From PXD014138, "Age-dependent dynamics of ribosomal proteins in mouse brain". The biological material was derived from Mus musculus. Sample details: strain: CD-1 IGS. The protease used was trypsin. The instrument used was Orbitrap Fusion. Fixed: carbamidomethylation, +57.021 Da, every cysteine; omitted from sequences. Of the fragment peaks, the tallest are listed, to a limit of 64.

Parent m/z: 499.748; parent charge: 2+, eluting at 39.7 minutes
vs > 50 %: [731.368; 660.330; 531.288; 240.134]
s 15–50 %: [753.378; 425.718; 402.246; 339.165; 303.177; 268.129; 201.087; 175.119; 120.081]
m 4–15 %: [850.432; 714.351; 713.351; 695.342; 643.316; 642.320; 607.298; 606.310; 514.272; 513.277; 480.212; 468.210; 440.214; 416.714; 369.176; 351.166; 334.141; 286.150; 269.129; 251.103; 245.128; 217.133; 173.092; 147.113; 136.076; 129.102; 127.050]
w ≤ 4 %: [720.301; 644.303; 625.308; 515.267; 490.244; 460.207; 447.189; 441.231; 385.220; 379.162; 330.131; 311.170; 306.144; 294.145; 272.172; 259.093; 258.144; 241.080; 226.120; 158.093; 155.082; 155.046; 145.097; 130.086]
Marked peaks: 175.119 (y(1)), 303.177 (y(2)), 402.246 (y(3)), 531.288 (y(4)), 660.330 (y(5)), 731.368 (y(6)), 155.046 (b(2)), 268.129 (b(3)), 339.165 (b(4)), 468.210 (b(5)), 158.093 (y(1)-NH3), 286.150 (y(2)-NH3), 385.220 (y(3)-NH3), 513.277 (y(4)-H2O), 642.320 (y(5)-H2O), 713.351 (y(6)-H2O), 127.050 (a(2)), 240.134 (a(3)), 311.170 (a(4)), 440.214 (a(5)), 173.092 (AE-CO internal), 201.087 (AE internal), 241.080 (EE-H2O internal), 259.093 (EE internal), 330.131 (AEE internal)
Suggested sequence: D[Dehydrated]GLAEEVQR
Match confidence: 85%
PTMs: dehydration on D1
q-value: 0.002
Protein match: Alpha-internexin (Ina, P46660)
Position in protein: 169-177
Observed mass: 997.481 Da